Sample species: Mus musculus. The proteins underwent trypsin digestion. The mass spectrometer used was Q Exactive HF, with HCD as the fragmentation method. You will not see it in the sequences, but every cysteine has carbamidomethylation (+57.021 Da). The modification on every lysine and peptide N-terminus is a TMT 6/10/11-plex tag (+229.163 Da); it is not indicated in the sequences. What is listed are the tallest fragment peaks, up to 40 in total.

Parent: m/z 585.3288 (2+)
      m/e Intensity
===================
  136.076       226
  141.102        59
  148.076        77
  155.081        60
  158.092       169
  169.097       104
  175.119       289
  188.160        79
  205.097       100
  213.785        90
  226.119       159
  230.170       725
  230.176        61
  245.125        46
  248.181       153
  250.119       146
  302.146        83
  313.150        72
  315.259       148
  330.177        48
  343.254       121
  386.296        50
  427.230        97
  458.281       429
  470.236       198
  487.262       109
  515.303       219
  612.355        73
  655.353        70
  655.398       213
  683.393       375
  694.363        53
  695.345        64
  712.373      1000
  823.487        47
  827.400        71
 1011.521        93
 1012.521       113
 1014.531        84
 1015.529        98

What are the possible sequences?
* LDGPAPAGSR: 99%

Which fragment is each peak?
712.373 y8; 230.170 intact tag; 458.281 b2; 683.393 b5; 175.119 y1; 515.303 b3; 655.398 a5; 470.236 y5-NH3; 158.092 y1-NH3; 226.119 int GPA; 315.259 a1; 343.254 b1; 487.262 y5; 169.097 int PA; 302.146 y3-NH3; 612.355 b4; 313.150 int PAGS; 827.400 y9; 655.353 y7; 695.345 y8-NH3; 155.081 int GP; 141.102 int PA-CO; 694.363 y8-H2O; 245.125 y2-NH3

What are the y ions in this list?
y1, y5, y7, y8 and y9.

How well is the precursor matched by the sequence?
With a calculated m/z of 585.3274, the error comes to +2.3 ppm.

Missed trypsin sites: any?
No missed sites.

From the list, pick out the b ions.
b1, b2, b3, b4 and b5.